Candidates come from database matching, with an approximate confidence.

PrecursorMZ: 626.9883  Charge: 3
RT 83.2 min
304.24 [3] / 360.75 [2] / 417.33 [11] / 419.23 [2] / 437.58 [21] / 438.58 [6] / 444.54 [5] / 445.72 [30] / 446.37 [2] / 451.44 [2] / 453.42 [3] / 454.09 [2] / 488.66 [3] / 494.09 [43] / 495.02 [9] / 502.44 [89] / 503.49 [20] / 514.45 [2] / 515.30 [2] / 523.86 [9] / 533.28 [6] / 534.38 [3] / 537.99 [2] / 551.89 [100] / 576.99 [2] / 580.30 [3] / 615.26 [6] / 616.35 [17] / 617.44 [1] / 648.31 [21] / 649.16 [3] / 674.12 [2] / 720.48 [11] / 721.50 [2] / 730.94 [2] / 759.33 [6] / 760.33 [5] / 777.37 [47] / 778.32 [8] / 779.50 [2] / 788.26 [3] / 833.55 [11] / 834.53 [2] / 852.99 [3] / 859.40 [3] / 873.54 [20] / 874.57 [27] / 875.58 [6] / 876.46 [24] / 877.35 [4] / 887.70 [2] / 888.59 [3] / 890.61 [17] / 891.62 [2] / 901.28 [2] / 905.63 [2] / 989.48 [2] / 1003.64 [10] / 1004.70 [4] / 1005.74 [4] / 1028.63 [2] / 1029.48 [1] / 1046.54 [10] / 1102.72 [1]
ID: (tmtpro)-ASAWLGLVEDNDER, probability 99%
PTMs: a TMTpro tag on the N-terminus
Calculated monoisotopic mass: 1877.9444 Da
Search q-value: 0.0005
Protein's organism: Streptomyces venezuelae
Stretches of unproven order: A1-A3
Assigned peaks:
304.24 y2
417.33 b5^2+
419.23 y3
445.72 b6^2+
502.44 b7^2+
523.86 y9^2+
533.28 y4
534.38 b3
551.89 b8^2+
580.30 y10^2+
616.35 b9^2+
648.31 y5
649.16 y5 isotope
674.12 b10^2+
720.48 b4
721.50 b4 isotope
759.33 y6-H2O
777.37 y6
778.32 y6 isotope
833.55 b5
834.53 b5 isotope
852.99 b13^2+
859.40 y7-NH3
873.54 b6-NH3
876.46 y7
877.35 y7 isotope
890.61 b6
891.62 b6 isotope
989.48 y8
1003.64 b7
1004.70 b7 isotope
1046.54 y9
1102.72 b8

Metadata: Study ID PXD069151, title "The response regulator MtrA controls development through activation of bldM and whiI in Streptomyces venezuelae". Sample origin: Streptomyces venezuelae. Mycelium from 5-day agar colonies lysed (SDS, French press, boiling), methanol/chloroform precipitated, trypsin digested, TMT16plex (12 channels) labelled, pooled, high-pH reversed-phase fractionated, analysed on Orbitrap Eclipse with RTS. Recorded for this sample: strain: NRRL B-65442; material: mycelium from agar colonies; time: 5 days; mixed channels: wild type and mtrA deletion, each on MYM agar and R2YE agar; genome: NZ_CP018074.1. The digesting enzyme was trypsin. Acquisition: CID on Orbitrap Eclipse. Fragment masses are of low resolution, good to about 0.5 m/z.